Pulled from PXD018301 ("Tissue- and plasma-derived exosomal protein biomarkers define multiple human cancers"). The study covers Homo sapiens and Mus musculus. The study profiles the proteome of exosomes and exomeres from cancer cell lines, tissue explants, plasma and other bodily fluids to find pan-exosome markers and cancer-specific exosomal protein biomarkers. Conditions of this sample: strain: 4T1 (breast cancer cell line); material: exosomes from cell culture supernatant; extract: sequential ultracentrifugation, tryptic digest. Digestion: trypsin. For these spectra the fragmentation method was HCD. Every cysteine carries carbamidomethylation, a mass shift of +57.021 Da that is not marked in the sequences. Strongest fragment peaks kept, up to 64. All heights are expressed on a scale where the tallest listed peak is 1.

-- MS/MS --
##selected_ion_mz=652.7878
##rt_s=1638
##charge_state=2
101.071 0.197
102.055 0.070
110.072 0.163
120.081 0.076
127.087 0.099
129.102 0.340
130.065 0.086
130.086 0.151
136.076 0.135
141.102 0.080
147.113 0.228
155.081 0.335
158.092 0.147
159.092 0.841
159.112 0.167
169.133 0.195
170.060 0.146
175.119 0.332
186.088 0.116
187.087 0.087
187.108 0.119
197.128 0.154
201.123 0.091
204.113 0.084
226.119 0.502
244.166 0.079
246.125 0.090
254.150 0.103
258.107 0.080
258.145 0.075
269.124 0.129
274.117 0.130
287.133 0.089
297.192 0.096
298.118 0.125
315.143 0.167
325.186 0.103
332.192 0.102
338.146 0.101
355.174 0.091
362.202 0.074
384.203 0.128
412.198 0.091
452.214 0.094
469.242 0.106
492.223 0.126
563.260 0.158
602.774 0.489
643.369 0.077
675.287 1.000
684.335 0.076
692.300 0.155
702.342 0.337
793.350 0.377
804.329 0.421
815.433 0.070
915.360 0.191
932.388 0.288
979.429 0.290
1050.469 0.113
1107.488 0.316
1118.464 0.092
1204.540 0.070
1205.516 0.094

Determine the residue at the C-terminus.
R, that is, arginine.

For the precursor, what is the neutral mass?
From (m/z − 1.00728) × 2 we get 1303.561 Da.

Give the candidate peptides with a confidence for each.
- VSWQEPQCDR: secure

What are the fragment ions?
* 101.071 = imm. Q
* 102.055 = imm. E
* 158.092 = y(1)-NH3+
* 159.092 = imm. W
* 159.112 = a(2)+
* 175.119 = y(1)+
* 187.108 = b(2)+
* 338.146 = y(5)++
* 355.174 = b(3)-H2O+
* 675.287 = y(5)+
* 804.329 = y(6)+
* 915.360 = y(7)-NH3+
* 932.388 = y(7)+
* 1118.464 = y(8)+
Probable co-eluting peptide: VPGAWTEACGQK, charge 2, m/z 652.31; its peaks: y(1)+ 147.113, b(2)+ 197.128, b(3)+ 254.150, b(4)+ 325.186, y(3)+ 332.192, y(4)+ 492.223, y(5)+ 563.260, y(6)+ 692.300, y(7)+ 793.350, y(8)+ 979.429, y(9)+ 1050.469, y(10)+ 1107.488, y(11)+ 1204.540